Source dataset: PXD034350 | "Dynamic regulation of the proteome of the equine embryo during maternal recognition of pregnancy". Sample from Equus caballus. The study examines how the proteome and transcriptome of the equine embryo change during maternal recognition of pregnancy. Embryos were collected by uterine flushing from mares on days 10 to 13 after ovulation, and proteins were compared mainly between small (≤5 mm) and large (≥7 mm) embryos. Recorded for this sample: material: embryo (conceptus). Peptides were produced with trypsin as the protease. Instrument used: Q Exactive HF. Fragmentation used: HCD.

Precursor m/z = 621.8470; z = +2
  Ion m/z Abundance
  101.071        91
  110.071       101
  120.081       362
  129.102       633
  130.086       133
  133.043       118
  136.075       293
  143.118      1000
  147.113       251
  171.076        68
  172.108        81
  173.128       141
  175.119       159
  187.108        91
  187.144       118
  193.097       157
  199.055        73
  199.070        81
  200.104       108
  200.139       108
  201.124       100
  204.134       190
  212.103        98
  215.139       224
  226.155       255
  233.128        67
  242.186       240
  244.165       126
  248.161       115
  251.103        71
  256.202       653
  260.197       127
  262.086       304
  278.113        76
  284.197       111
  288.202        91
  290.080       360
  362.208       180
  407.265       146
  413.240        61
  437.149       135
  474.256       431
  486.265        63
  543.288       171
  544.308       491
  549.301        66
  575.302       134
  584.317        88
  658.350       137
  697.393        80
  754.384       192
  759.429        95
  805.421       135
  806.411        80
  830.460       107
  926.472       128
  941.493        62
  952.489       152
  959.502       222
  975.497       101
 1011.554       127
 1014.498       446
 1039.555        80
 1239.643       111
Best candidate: [+57.0215]-LLEAAITPETK
Conf.: likely, 70%
Runners-up: none of these (long shot, 30%)
Neutral mass: 1241.679 Da
Fragment ions: 129.102 (y1-H2O), 130.086 (y1-NH3), 143.118 (a1), 147.113 (y1), 248.161 (y2), 256.202 (a2), 284.197 (b2), 413.240 (b3), 474.256 (y4), 575.302 (y5), 759.429 (y7), 830.460 (y8), 941.493 (y9-H2O), 959.502 (y9)